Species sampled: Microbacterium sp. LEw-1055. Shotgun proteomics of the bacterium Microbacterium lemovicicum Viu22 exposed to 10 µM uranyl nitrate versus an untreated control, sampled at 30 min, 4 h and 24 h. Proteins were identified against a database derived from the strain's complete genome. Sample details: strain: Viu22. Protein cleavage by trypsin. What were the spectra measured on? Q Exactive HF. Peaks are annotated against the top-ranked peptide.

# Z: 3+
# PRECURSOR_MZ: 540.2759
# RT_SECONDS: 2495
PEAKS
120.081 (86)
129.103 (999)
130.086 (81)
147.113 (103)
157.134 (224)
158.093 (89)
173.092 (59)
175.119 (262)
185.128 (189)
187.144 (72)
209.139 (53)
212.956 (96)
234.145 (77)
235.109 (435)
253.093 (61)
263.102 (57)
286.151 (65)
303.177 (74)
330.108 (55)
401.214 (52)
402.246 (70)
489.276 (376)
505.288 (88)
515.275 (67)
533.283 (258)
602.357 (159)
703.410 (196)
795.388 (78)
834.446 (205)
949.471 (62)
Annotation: y1+ +R 175.119, y3+ +AG 303.177, y4+ +V 402.246, y5+ +S 489.276, y6+ +L 602.357, y7+ +T 703.410, y8+ +M 834.446, y9+ +D 949.471, b5+ 533.283, y1-NH3+ 158.093, y3-NH3+ 286.151, b5-H2O+ 515.275, a5+ 505.288, int. HD 253.093, F immonium 120.081
Candidate: RAFGTHDMTLSVAGR [99%]
Molecular formula: C68H111N23O21S
Calculated mass: 1617.8046 Da
Precursor mass error: +0.8 ppm
Matched intensity: 45%
Bonds covered: 9 of 14
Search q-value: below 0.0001
Precursor neutral mass: 1617.806 Da
Order not shown by the fragments: R1-T5, A13-G14